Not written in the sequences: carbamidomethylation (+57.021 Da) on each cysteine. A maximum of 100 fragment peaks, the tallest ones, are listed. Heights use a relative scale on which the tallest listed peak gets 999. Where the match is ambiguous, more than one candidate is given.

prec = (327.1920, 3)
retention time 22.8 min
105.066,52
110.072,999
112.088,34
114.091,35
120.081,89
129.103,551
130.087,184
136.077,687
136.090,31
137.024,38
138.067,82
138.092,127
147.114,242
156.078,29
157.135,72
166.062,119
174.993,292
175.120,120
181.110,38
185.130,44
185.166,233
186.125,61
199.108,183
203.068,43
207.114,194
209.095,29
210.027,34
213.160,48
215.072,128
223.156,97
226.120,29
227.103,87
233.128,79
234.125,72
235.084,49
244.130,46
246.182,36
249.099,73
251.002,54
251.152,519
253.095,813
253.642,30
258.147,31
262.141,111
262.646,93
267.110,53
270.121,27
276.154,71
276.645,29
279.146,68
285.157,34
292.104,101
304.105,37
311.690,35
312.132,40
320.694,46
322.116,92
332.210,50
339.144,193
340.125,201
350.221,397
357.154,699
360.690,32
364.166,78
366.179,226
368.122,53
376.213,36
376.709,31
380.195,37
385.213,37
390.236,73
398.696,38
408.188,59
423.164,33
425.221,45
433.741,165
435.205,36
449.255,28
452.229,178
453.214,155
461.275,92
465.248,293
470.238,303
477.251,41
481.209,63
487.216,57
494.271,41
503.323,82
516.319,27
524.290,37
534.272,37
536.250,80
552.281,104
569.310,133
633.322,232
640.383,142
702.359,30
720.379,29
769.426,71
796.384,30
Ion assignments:
mz,ion
147.11,y1
262.14,y2
390.24,y3
503.32,y4
640.38,y5
320.69,y5²⁺
769.43,y6
385.21,y6²⁺
433.74,y7²⁺
477.25,b4
129.10,y1-H2O
130.09,y1-NH3
244.13,y2-H2O
311.69,y5-H2O²⁺
376.21,y6-H2O²⁺
449.26,a4
110.07,imm. H
Interpretation: LPEHLKDK, probability 0.99
Mods: none; Elemental formula: C44H74N12O13; Calculated mass: 978.5498 Da; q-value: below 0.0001; Order taken from the database: none

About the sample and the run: organism=Bombyx mori. Recorded for this sample: material: whole animal; time: egg, freshly laid (white); stage: egg. Enzyme: trypsin. Instrument = Orbitrap Exploris 480; fragmentation = HCD.